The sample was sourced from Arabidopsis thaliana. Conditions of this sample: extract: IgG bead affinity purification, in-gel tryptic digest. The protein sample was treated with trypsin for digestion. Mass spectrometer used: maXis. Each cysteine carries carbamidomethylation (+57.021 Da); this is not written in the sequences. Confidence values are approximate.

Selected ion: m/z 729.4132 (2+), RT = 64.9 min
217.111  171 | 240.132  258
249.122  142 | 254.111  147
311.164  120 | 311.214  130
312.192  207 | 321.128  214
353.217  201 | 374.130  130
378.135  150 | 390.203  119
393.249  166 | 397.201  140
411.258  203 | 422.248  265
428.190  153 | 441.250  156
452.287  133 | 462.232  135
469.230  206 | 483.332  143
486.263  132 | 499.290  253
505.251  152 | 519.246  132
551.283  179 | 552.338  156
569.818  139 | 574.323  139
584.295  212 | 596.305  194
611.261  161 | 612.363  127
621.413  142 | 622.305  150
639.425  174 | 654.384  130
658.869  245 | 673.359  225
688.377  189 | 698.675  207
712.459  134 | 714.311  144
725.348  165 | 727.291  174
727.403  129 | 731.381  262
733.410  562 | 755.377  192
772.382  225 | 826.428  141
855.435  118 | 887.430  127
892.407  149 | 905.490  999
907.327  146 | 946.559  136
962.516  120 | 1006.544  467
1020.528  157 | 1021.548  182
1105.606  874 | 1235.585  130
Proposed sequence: AAPIVTPLMEFIR - highly likely, 90%
Mods: none | Elemental formula: C68H112N16O17S | Calculated monoisotopic mass: 1456.8112 Da | Precursor error: +0.4 ppm | Matched intensity: 29% | Residues the ladder does not order: A1-P3, P7-R13
Ions assigned: y7 905.490, y9 1105.606, y8 1006.544, int. PLMEFI 731.381, b3 240.132, int. TPL 312.192, int. PIVT 411.258, b4 353.217, b5 452.287, int. EFI 390.203